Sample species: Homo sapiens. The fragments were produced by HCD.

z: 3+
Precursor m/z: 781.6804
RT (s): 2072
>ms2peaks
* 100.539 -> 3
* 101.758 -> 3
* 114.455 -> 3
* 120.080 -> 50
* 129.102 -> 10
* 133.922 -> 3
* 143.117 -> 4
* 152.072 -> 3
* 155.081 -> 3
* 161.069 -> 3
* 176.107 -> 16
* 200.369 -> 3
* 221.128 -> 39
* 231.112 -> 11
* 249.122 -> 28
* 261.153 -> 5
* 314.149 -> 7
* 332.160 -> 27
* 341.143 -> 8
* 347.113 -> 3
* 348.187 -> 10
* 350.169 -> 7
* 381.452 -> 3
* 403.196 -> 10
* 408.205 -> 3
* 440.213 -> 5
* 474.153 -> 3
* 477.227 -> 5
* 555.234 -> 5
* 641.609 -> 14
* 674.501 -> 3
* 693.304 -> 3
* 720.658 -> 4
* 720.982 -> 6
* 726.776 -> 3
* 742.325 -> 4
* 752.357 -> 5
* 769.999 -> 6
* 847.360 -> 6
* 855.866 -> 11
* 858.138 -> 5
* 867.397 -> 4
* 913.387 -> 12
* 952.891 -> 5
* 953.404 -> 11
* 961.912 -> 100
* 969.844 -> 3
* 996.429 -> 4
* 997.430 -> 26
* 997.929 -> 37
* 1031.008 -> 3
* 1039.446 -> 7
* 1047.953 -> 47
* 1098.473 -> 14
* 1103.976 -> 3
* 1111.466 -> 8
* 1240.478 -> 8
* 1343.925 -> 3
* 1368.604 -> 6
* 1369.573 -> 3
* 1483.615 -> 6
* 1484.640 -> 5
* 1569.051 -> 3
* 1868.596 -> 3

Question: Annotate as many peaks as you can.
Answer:
961.91,y16++
120.08,immonium F
1047.95,y18++
221.13,a2
997.93,y17++ isotope
249.12,b2
332.16,b3-H2O
997.43,y17++
1098.47,y19++
913.39,y15++
855.87,y14++
953.40,y16-NH3++
231.11,b2-H2O
129.10,y1-H2O
403.20,b4-H2O
348.19,y3
1240.48,y10
1111.47,y9
341.14,int PDQ
1039.45,y18-NH3++
350.17,b3
1483.62,y12
1368.60,y11
847.36,y14-NH3++
752.36,y6
261.15,y2
477.23,y4
440.21,int PDQV
996.43,y8
742.33,y12++
867.40,y7

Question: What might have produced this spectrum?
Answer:
1. FTTAPDQVDKEDEDFQESNK: 0.99